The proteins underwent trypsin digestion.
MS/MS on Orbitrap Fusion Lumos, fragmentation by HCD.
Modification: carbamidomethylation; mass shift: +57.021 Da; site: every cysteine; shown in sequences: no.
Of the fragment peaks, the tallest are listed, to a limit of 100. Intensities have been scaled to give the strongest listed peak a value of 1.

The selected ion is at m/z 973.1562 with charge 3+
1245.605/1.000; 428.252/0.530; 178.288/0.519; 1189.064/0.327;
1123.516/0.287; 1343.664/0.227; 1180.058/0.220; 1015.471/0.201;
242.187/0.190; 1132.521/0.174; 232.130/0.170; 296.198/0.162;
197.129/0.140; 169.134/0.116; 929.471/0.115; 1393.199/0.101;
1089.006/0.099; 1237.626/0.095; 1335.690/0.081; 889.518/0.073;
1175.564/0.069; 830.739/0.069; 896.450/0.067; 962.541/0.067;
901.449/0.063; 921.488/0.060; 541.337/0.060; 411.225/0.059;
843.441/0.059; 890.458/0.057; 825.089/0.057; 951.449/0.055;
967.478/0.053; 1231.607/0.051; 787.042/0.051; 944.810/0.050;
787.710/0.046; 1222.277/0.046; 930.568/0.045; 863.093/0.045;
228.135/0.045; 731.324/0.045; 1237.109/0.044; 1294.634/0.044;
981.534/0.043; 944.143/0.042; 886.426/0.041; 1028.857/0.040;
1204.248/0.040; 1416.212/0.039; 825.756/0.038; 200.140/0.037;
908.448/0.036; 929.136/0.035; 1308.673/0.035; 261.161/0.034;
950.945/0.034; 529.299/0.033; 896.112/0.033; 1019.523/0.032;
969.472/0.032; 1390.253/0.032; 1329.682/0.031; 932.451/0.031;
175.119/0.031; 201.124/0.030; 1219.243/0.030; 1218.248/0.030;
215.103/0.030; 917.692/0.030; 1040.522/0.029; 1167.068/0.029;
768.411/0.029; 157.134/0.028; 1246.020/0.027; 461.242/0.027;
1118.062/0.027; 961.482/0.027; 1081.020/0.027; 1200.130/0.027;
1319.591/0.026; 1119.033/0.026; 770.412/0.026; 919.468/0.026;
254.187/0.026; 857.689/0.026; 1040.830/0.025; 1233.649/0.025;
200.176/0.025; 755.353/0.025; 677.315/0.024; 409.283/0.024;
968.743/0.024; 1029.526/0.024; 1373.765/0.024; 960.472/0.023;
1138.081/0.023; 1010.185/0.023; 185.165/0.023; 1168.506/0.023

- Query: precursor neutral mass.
  2916.447 Da, calculated as (m/z − 1.00728) × 3.

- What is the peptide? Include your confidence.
  VMVTSHLGRPTEGEYNEEFSLLPVVN
Confidence: 0.99

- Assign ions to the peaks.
  1245.605 = b22 2+; 428.252 = y4; 1189.064 = b21 2+; 1123.516 = b20-H2O 2+; 1343.664 = b24 2+; 1180.058 = b21-H2O 2+; 1015.471 = b18 2+; 1132.521 = b20 2+; 232.130 = y2; 296.198 = int(PVV); 197.129 = int(PV); 169.134 = int(PV-CO); 1393.199 = b25 2+; 1089.006 = b19 2+; 896.450 = y24 3+; 541.337 = y5; 411.225 = y4-NH3; 951.449 = b17 2+ isotope; 967.478 = prec-NH3 3+; 1294.634 = y23 2+; 981.534 = b9; 886.426 = b16 2+; 1308.673 = b12; 950.945 = b17 2+; 201.124 = int(VT); 215.103 = y2-NH3; 768.411 = b7; 409.283 = int(LPVV)